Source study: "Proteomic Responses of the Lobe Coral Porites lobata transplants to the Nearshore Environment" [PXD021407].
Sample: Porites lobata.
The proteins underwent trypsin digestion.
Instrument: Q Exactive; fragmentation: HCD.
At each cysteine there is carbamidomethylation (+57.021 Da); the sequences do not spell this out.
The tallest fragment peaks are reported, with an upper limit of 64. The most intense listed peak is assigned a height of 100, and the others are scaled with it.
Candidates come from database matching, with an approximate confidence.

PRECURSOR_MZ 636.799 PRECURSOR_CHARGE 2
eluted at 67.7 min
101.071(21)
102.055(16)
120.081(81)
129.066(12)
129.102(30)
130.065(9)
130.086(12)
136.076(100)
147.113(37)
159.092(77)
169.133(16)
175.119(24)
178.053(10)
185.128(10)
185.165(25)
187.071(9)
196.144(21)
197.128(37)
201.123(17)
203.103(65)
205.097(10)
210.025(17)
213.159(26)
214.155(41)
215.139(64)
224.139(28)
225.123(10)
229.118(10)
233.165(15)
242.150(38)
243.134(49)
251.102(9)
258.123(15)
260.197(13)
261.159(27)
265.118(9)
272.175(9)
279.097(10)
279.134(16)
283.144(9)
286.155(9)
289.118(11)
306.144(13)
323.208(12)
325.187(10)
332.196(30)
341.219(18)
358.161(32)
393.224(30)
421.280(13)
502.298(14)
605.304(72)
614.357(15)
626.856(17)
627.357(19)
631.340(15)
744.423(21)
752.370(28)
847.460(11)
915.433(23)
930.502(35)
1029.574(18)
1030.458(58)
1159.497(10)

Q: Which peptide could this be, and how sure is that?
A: IEDYFPDFAR
Match probability: 0.99

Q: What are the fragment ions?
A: 102.055 (immonium E), 120.081 (immonium F), 136.076 (immonium Y), 175.119 (y1), 215.139 (a2), 225.123 (b2-H2O), 243.134 (b2), 358.161 (b3), 393.224 (y3), 605.304 (y5), 752.370 (y6), 915.433 (y7), 1030.458 (y8), 1159.497 (y9)